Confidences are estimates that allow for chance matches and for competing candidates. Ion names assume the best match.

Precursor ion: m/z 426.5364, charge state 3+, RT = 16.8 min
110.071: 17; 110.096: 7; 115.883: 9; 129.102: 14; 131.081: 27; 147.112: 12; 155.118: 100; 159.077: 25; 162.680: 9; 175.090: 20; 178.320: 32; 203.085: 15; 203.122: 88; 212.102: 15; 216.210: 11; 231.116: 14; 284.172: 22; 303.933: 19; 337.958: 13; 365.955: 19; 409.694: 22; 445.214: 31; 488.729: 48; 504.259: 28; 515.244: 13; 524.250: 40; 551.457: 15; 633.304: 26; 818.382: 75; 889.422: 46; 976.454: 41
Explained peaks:
* 147.112 = y1 +K
* 284.172 = y2 +H
* 504.259 = y4 +GY
* 633.304 = y5 +E
* 818.382 = y7 +GQ
* 409.694 = y7++
* 889.422 = y8 +A
* 445.214 = y8++
* 976.454 = y9 +S
* 488.729 = y9++
* 524.250 = y10++ +A
* 231.116 = b2 +VM
* 129.102 = y1-H2O
* 515.244 = y10-H2O++
* 203.122 = a2
* 131.081 = internal AS-CO
* 159.077 = internal AS
* 175.090 = internal MA-CO
* 203.085 = internal MA
* 110.071 = imm(H)
Peptide candidates:
1. VMASAGQEGYHK	99%
Molecular formula: C54H84N16O18S
Explained intensity: 71%
Bond coverage: 8 of 11
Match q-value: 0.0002

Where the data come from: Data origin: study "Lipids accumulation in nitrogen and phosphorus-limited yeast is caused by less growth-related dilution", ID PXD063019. Species in the dataset: Yarrowia lipolytica and Rhodotorula toruloides. Conditions of this sample: strain: IFO0880; material: cells; method: label-free data-dependent acquisition, Orbitrap Fusion Lumos. Digest: trypsin. Spectra were acquired by HCD fragmentation.